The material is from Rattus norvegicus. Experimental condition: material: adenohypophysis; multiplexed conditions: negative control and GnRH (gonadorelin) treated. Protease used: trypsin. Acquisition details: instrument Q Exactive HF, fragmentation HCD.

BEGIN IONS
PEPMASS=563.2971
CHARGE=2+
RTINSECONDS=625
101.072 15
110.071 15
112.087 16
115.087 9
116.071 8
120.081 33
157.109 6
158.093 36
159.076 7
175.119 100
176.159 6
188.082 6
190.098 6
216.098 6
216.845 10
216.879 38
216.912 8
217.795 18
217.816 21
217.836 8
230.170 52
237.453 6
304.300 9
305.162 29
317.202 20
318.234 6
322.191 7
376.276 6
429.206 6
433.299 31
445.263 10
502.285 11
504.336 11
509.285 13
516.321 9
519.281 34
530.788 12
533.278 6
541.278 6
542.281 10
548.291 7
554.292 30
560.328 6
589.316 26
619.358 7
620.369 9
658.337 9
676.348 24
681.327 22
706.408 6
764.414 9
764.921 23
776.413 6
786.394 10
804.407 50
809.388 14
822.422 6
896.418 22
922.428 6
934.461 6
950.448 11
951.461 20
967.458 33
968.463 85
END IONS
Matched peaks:
175.119,y1 +R
322.191,y2 +F
681.327,y6
809.388,y7 +Q
317.202,b1 +[+229.1629]-S
445.263,b2 +Q
502.285,b3 +G
589.316,b4 +S
676.348,b5 +S
804.407,b6 +Q
951.461,b7 +F
157.109,y1-H2O
158.093,y1-NH3
305.162,y2-NH3
658.337,b5-H2O
786.394,b6-H2O
934.461,b7-NH3
776.413,a6
554.292,precursor-H2O 2+
216.098,int(SQ)
101.072,immonium Q
112.087,immonium R-NH3
120.081,immonium F
230.170,cleaved tag
Candidate: [+229.1629]-SQGSSQFR
ID confidence: almost certain, 99%
Next best: none in contention
Mods: a TMT 6/10/11-plex tag on the N-terminus
Calculated monoisotopic mass: 1124.5777 Da
Precursor mass error: +1.7 ppm
Share of listed intensity explained: 50%
Backbone bonds with an ion: 7 of 7
Taxon: Rattus norvegicus
Order taken from the database: none